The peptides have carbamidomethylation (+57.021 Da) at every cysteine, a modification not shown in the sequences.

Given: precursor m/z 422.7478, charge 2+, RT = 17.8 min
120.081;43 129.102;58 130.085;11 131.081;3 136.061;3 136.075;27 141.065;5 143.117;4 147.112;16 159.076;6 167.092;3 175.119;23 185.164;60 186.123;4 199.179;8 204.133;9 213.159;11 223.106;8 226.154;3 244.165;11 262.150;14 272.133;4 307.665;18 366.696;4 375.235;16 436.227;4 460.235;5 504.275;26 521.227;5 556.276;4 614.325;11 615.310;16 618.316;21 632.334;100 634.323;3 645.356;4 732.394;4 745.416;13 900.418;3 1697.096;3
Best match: VIQEISR (99%)
Modified residues: none
Calculated monoisotopic mass: 843.4814 Da
Intensity explained: 52%
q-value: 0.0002
Protein: Transketolase (PTTT1_LOCUS46362, A0A8J9SVE5)
Protein positions: 380-386
Taxon: Phaeodactylum tricornutum
Order not shown by the fragments: none
Ion assignments: y1 +R at 175.119; y2 +S at 262.150; y3 +I at 375.235; y4 +E at 504.275; y5 +Q at 632.334; y6 +I at 745.416; b2 +VI at 213.159; y5-H2O at 614.325; y5-NH3 at 615.310; y5-H2O++ at 307.665; a2 at 185.164

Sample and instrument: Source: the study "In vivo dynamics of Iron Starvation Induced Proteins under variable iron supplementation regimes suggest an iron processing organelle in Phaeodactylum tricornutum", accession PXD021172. Source organism: Phaeodactylum tricornutum. The sample was digested using trypsin. Analysis was carried out on Q Exactive Plus.